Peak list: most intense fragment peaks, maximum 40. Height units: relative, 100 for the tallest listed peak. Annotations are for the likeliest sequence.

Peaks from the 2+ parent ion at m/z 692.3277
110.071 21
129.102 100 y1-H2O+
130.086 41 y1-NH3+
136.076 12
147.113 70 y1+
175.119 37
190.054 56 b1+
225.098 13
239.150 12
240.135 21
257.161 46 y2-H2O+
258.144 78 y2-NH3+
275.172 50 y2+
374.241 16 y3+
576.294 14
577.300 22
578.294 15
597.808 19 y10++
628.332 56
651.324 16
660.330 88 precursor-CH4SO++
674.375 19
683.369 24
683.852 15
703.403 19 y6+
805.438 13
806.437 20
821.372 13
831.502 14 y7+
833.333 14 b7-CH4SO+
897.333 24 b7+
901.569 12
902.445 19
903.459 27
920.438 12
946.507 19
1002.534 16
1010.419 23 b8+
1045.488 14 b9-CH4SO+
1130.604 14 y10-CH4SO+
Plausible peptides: {"[Acetyl]-M[Oxidation]TM[Oxidation]DKSELVQK": "very high, 99%"}
Mods: acetylation on the N-terminus, oxidation on M1 and oxidation on M3; Chemical formula: C56H98N14O22S2; Calculated monoisotopic mass: 1382.6422 Da; Precursor error: -0.9 ppm; Intensity explained: 61%; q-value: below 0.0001; Taxon: Homo sapiens

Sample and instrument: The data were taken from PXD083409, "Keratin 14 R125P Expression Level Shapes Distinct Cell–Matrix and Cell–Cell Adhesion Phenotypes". The sample was taken from Homo sapiens. Recorded for this sample: material: integrin adhesion complexes from keratinocytes; time: 72 h culture; extract: DTBP-crosslinked integrin adhesion complex isolation, in-gel trypsin digestion. Protein digestion was performed with trypsin. Instrument for these spectra: Q Exactive HF.